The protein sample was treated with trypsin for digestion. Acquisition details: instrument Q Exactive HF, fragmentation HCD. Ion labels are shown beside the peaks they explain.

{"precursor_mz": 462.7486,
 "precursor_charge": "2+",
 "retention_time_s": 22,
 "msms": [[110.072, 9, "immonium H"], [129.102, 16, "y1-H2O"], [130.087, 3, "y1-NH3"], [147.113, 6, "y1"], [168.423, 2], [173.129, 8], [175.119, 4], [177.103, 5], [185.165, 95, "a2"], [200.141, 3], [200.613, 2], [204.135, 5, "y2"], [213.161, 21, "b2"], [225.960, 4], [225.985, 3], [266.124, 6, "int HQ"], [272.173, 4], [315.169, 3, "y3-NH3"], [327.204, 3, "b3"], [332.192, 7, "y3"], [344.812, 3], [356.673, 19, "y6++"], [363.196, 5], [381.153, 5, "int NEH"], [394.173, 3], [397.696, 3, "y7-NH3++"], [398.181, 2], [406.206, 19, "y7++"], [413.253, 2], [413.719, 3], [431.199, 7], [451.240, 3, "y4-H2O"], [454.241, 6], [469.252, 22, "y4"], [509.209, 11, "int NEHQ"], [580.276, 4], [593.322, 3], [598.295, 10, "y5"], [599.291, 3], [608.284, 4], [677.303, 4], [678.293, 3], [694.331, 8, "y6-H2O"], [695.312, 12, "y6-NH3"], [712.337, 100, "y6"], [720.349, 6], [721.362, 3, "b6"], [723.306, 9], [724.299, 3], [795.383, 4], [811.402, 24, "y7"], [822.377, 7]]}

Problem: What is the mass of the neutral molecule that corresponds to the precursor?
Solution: The calculation (m/z − 1.00728) × 2 returns 923.483 Da.

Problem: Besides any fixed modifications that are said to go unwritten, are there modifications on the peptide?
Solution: Nope.

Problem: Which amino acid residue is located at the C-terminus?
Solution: Lysine, K.

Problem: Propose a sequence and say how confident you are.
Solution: LVNEHQGK [high]

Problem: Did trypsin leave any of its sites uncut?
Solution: None present.

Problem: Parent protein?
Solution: Dedicator of cytokinesis protein 3-like (F2P81_011470, A0A6A4SVN8), residues 331 to 338; number of other genes with the same peptide: 2.

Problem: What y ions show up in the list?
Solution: y1, y2, y3, y4, y5, y6 and y7.

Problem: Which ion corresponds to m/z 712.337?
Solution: That peak, m/z 712.337, is y6: the last 6 residues (NEHQGK), charge 1+.